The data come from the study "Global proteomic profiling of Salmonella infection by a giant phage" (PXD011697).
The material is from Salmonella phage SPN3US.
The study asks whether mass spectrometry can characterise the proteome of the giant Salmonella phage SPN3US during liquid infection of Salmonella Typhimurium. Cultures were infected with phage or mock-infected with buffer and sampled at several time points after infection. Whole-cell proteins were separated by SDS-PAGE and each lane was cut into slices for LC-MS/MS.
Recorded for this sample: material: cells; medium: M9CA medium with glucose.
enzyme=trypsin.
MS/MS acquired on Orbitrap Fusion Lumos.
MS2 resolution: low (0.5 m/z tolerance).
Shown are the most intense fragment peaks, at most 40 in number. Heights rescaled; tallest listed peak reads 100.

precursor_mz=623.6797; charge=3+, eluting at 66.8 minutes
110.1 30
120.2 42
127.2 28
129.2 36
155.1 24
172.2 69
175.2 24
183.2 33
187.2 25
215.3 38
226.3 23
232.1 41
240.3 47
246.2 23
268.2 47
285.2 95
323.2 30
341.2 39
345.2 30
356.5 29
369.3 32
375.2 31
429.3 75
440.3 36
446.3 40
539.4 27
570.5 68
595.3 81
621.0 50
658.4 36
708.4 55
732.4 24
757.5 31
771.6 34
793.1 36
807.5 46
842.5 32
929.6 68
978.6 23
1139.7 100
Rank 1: NGLAC[Carbamidomethyl]ITPISALTQPGKK
Posterior probability: 0.99
Mods: carbamidomethylation on C5; Formula: C81H141N23O25S; Theoretical neutral mass: 1868.0190 Da; Explained intensity: 52%; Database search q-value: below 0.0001
Matched peaks: [(129.2, "y1-H2O"), (155.1, "b2-NH3"), (172.2, "b2"), (215.3, "y4 2+"), (268.2, "b3-NH3"), (285.2, "b3"), (429.3, "y4"), (539.4, "y5-H2O"), (570.5, "y11 2+"), (621.0, "y12 2+"), (658.4, "y6"), (757.5, "y14 2+"), (771.6, "y7"), (793.1, "y15 2+"), (842.5, "y8"), (929.6, "y9"), (1139.7, "y11")]